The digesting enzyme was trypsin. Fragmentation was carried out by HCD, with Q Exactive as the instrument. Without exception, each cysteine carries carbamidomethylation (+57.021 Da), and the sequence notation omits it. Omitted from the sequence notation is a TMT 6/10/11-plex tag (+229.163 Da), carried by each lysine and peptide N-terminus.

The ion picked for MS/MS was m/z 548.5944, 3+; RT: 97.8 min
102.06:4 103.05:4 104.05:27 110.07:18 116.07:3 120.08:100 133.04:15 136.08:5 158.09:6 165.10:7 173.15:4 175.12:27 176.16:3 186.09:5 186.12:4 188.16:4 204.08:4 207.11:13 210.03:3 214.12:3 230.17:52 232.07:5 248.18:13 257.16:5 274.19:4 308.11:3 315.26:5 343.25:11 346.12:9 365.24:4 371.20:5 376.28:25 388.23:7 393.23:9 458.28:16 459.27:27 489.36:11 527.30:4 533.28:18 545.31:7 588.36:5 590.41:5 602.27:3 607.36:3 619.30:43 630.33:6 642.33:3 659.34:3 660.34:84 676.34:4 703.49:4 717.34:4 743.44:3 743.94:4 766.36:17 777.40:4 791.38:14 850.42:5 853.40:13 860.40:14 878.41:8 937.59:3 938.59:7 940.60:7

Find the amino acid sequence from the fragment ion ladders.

The precursor at m/z 548.5944, charge 3+, has a neutral mass of 1642.761 Da.

y ions in order from the C-terminus, measured from water plus a proton (19.018):
y1 175.12: +156.10 = R
y2 274.19: +99.07 = V
y3 388.23: +114.04 = N
y4 459.27: +71.04 = A
y5 619.30: +160.03 = C(+57.02)
y6 766.36: +147.06 = F
y7 853.40: +87.04 = S
From the last y ion to the intact peptide (MH+): 790.37 = an unread stretch

Reading the b ions from the N-terminus, with a proton (1.007) as the start:
b1 343.25: +342.24 = L/I with the terminal +229.16
b2 458.28: +115.03 = D
b3 545.31: +87.03 = S
b4 660.34: +115.03 = D
b5 791.38: +131.04 = M
b6 878.41: +87.03 = S

Peptide matched to the spectrum: LDSDMSFCANVR, computed mass 1642.765 Da. Caveat: nothing in these steps tells L from I.

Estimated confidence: 0.99
Fragment ions:
* 120.08 = immonium F
* 660.34 = b4
* 230.17 = cleaved tag
* 619.30 = y5
* 459.27 = y4
* 104.05 = immonium M
* 175.12 = y1
* 766.36 = y6
* 458.28 = b2
* 133.04 = immonium C(cam)
* 860.40 = b6-18
* 791.38 = b5
* 853.40 = y7
* 343.25 = b1
* 346.12 = internal CAN
* 878.41 = b6
* 545.31 = b3
* 388.23 = y3
* 158.09 = y1-17
* 232.07 = internal CA
* 371.20 = y3-17
* 315.26 = a1
* 186.09 = internal AN
* 850.42 = a6
* 257.16 = y2-17
* 204.08 = internal CA-28
* 186.12 = internal NV-28
* 274.19 = y2
* 527.30 = b3-18
* 214.12 = internal NV
* 642.33 = b4-18
* 602.27 = y5-17
* 308.11 = internal FC